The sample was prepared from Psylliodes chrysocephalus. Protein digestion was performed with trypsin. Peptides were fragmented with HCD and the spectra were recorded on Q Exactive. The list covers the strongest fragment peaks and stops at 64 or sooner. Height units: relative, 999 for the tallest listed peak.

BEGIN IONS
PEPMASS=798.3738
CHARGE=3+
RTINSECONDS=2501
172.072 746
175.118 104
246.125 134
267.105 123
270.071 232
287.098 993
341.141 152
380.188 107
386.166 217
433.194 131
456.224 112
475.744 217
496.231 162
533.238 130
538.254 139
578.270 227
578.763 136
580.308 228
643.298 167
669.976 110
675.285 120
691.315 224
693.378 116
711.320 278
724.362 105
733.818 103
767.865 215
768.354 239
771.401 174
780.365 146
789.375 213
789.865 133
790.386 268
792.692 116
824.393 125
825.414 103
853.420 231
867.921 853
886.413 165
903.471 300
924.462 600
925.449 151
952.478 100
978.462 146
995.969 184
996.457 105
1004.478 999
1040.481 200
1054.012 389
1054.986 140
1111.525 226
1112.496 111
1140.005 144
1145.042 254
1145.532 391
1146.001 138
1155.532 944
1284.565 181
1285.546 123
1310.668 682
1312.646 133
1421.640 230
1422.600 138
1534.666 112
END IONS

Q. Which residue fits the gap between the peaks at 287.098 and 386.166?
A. Observed 99.068, residue mass 99.068, matched to valine (V).

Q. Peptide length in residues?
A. It contains 21 residues.

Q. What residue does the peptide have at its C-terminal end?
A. K, lysine.

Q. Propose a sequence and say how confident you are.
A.
  NGDVC(+57.02)ISILHEPGDDKFGYEK | 0.99

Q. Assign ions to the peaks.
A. 172.072 -> b2, 270.071 -> b3-NH3, 287.098 -> b3, 386.166 -> b4, 578.270 -> y10(2+), 711.320 -> y12(2+), 767.865 -> y13(2+), 771.401 -> y6, 792.692 -> parent-NH3(3+), 824.393 -> y14(2+), 867.921 -> y15(2+), 924.462 -> y16(2+), 995.969 -> y17-NH3(2+), 1004.478 -> y17(2+), 1040.481 -> y9-H2O, 1054.012 -> y18(2+), 1111.525 -> y19(2+), 1155.532 -> y10, 1284.565 -> y11, 1421.640 -> y12

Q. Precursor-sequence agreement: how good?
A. m/z calculated: 798.3741. Resulting error: -0.4 ppm.

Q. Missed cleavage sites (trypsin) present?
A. 1 altogether: after K16.

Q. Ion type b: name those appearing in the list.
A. b2, b3 and b4.